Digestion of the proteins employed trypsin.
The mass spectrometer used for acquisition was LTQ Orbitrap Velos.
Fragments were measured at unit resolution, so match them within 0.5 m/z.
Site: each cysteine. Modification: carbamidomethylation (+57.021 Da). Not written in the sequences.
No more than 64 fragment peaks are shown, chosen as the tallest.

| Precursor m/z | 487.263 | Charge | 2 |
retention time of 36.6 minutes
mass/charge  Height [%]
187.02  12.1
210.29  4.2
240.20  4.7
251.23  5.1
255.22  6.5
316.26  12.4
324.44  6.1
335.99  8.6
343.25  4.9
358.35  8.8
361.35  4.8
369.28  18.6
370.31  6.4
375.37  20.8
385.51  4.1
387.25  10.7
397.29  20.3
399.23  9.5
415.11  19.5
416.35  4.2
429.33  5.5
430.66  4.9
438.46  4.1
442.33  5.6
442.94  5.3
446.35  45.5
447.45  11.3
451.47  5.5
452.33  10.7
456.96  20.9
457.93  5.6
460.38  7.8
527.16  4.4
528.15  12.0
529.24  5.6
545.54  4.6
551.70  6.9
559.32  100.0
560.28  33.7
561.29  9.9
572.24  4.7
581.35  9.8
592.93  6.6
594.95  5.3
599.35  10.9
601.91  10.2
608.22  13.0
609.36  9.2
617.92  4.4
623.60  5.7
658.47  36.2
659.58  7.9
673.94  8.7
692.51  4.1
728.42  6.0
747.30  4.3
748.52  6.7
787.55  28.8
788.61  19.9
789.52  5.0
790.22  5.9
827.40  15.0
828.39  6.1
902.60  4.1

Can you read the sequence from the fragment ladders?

The uncharged mass of the precursor at m/z 487.263 (2+) is 972.511 Da.

y ions read from the C-terminal end; the starting point is water plus a proton (19.018):
y ion 375.37: +356.35 = a gap, left open
y ion 446.35: +70.98 = A
y ion 559.32: +112.97 = L/I
y ion 658.47: +99.15 = V
y ion 787.55: +129.08 = E
y ion 902.60: +115.05 = D
Step from the final y ion to the whole peptide (MH+): 70.92 = A

The b ladder begins at 1.007 (a proton) and is read from the N-terminus:
b ion 187.02: +186.01 = tentatively W, or A + D, or E + G, or S + V, order unknown
b ion 316.26: +129.24 = E
b ion 415.11: +98.85 = V
b ion 528.15: +113.04 = L/I
b ion 599.35: +71.20 = A
b ion 728.42: +129.07 = E
b ion 827.40: +98.98 = V
Subtracting water and the last b ion from MH+: 128.11 = K/Q

The match is the peptide ADEVLAEVK. Its calculated mass is 972.513 Da. The steps do not tell L from I or K from Q, so the letters chosen there are not shown by the ladders.

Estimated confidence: near certain, 99%
Ions assigned:
ion	m/z
b2	187.02
b3	316.26
y3	375.37
a4	387.25
b4-H2O	397.29
b4	415.11
y4-NH3	429.33
y4	446.35
y4 M+1	447.45
b5	528.15
b5 M+1	529.24
y5	559.32
y5 M+1	560.28
b6-H2O	581.35
b6	599.35
y6	658.47
y6 M+1	659.58
b7	728.42
y7	787.55
b8	827.40
b8 M+1	828.39
y8	902.60